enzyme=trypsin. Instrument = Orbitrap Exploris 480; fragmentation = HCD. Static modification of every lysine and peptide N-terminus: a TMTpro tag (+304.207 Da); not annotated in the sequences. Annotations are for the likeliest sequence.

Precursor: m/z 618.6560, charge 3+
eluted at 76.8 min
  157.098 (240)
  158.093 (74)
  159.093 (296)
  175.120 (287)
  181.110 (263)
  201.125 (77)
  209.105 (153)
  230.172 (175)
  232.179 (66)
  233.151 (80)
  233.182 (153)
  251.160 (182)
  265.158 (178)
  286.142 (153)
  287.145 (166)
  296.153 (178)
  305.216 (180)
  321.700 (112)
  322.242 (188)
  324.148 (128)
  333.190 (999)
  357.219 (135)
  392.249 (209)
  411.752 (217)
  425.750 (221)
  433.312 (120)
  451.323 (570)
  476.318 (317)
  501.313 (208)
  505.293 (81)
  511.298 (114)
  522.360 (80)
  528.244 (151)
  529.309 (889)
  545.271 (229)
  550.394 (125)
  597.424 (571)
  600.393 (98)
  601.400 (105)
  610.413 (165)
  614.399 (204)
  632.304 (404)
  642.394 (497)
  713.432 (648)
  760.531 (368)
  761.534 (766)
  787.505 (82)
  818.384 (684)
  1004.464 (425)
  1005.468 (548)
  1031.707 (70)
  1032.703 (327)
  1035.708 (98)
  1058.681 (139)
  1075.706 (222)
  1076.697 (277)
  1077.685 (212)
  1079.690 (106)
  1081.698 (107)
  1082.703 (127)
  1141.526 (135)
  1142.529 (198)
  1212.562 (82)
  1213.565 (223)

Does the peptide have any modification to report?
No, none to report.

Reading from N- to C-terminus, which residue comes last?
Arginine (R).

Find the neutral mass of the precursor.
The calculation (m/z − 1.00728) × 3 returns 1852.946 Da.

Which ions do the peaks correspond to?
y1 +R	175.12
y3 +GT	333.19
y5 +PD	545.27
y6 +S	632.30
y7 +W	818.38
y8 +W	1004.46
y9 +H	1141.53
y10 +A	1212.56
b1 +S	392.25
b2 +H	529.31
b2++	265.16
b3 +I	642.39
b3++	321.70
b4 +A	713.43
b4++	357.22
b5++ +H	425.75
y1-NH3	158.09
y5-NH3	528.24
b2-H2O	511.30
a2	501.31
a3	614.40
int(AH-CO)	181.11
int(AH)	209.11
int(HW-CO)	296.15
int(HW)	324.15
imm W	159.09
whole tag	305.22

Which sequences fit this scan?
SHIAHWWSPDGTR (confidence 0.99)